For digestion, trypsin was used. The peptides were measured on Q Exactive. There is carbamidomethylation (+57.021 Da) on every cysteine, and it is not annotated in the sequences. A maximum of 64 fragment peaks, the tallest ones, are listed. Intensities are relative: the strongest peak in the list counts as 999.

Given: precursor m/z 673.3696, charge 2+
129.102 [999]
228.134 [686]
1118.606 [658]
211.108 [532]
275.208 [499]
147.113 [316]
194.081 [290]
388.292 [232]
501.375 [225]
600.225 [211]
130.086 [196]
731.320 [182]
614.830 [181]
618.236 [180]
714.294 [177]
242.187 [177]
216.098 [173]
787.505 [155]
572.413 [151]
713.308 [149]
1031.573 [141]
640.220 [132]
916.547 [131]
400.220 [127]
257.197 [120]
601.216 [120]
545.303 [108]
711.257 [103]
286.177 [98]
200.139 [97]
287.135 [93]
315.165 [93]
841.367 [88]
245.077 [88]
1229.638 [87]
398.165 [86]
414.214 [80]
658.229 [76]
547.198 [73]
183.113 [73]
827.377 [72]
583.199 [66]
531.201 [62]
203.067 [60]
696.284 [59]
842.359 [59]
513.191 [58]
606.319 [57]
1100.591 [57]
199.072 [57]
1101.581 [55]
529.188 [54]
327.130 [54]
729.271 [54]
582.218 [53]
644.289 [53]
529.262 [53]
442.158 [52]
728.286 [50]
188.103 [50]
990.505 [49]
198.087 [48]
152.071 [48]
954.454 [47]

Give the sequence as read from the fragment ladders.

From precursor m/z 673.3696 and charge 2+, the neutral mass comes to 1344.725 Da.

In the y series, reading runs from the C-terminus and begins at water plus a proton (19.018):
y1 147.113: +128.095 = K
y2 275.208: +128.095 = K
y3 388.292: +113.084 = L/I
y4 501.375: +113.083 = L/I
y5 572.413: +71.038 = A
y7 787.505: +215.092 = a gap that may be N + T, or Q + S (this step gives no order)
y8 916.547: +129.042 = E
y9 1031.573: +115.026 = D
y10 1118.606: +87.033 = S
Mass difference, last y ion to MH+: 227.13 = a gap that may be A + R, or L/I + N, or Q + V (this step gives no order)

The b ions, taken from the N-terminus, build up from a proton (1.007):
b2 228.134: +227.127 = a gap that may be A + R, or L/I + N, or Q + V (this step gives no order)
b3 315.165: +87.031 = S

Sequence with mass gaps: (227.127 Da)SDE(215.092 Da)ALLKK. Read L as L or I.

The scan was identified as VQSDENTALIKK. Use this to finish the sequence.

227.127 = VQ (calculated 227.127)
215.092 = NT (calculated 215.091)
Total: 1344.725 Da calculated, 1344.725 Da from the precursor.

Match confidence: very strong, 99%
Interpreted peaks:
  129.10 y1-H2O+
  130.09 y1-NH3+
  147.11 y1+
  188.10 internal QS-CO
  198.09 internal QS-H2O
  200.14 a2+
  203.07 internal SD
  211.11 b2-NH3+
  216.10 internal QS
  228.13 b2+
  242.19 internal IK
  245.08 internal DE
  257.20 y2-H2O+
  275.21 y2+
  286.18 internal TAL
  287.14 internal NTA
  315.17 b3+
  388.29 y3+
  400.22 internal NTAL
  501.38 y4+
  572.41 y5+
  614.83 y11-H2O++
  787.51 y7+
  916.55 y8+
  1031.57 y9+
  1100.59 y10-H2O+
  1101.58 y10-NH3+
  1118.61 y10+
  1229.64 y11-NH3+